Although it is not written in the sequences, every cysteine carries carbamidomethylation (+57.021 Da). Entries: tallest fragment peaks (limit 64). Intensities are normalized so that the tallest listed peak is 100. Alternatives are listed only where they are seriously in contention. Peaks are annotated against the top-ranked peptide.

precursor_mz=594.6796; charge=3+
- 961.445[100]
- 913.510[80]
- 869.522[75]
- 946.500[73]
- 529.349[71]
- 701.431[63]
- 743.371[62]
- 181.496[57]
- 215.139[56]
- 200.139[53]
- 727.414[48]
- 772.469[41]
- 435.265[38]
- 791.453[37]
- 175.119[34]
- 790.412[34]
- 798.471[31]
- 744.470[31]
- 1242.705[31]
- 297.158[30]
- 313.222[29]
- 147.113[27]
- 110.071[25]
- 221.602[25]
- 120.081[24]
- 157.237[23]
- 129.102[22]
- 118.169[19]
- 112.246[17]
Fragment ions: {"y1": 175.12, "y9++": 435.27, "y5": 529.35, "y7": 701.43, "b7": 727.41, "y8": 772.47, "y16++": 791.45, "y9": 869.52, "b9": 913.51}
Putative peptide: TVSRPVSVSPATAGLLAR (0.90)
Mods: none | Calculated mass: 1781.0159 Da | Explained intensity: 39% | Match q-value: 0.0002 | Source protein: Uncharacterized protein (TGME49_258000, S8GBY4) | Neutral mass: 1781.017 Da

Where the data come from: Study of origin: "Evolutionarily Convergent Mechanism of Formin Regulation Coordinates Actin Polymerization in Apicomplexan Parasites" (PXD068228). The sample was taken from Toxoplasma gondii ME49. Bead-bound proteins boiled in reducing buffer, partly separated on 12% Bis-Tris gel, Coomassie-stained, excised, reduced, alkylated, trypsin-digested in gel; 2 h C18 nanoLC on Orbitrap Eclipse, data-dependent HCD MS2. Recorded for this sample: strain: ME49; extract: in-gel tryptic digest. Protease for the digest: trypsin. MS instrument: Orbitrap Eclipse.